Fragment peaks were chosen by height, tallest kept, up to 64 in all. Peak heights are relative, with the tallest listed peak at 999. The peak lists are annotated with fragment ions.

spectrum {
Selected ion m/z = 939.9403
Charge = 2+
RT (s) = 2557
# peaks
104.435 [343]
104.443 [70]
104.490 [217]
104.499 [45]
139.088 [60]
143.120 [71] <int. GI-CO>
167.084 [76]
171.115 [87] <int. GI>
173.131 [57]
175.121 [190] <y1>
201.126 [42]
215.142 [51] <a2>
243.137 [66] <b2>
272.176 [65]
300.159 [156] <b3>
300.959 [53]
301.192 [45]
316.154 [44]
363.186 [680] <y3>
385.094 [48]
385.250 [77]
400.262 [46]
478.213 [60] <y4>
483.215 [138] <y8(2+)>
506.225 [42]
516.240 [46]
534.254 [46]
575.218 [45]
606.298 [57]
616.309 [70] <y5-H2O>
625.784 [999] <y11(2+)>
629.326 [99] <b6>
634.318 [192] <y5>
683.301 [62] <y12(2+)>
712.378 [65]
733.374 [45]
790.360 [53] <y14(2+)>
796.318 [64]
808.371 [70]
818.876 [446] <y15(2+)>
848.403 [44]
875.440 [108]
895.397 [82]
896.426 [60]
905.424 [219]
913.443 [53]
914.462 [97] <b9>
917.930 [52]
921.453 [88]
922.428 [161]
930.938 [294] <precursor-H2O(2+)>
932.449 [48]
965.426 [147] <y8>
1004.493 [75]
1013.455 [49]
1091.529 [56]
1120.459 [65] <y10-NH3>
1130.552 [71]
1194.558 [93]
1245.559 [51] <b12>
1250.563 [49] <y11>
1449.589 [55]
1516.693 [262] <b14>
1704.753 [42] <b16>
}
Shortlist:
* IEGITDLGDESDRDGMR [very strong]
Mods: none
Chemical formula: C74H123N23O32S
Calculated monoisotopic mass: 1877.8425 Da
Precursor error: +12.5 ppm
Matched intensity: 59%
Protein: DNA gyrase subunit A (gyrA, A0AAW9K1X2)
Location: 286-302
Taxon: Carnobacterium maltaromaticum
Measured neutral mass: 1877.866 Da
Residues the ladder does not order: I1-E2, I4-T5, L7-D9, E10-D12, G15-M16

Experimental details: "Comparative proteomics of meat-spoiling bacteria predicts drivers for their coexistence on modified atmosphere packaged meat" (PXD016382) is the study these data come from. Recorded for this sample: material: bacterial cells; medium: meat simulation medium; time: exponential growth phase. Peptides were generated by digestion with trypsin. Fragmentation: HCD; instrument: Q Exactive HF-X.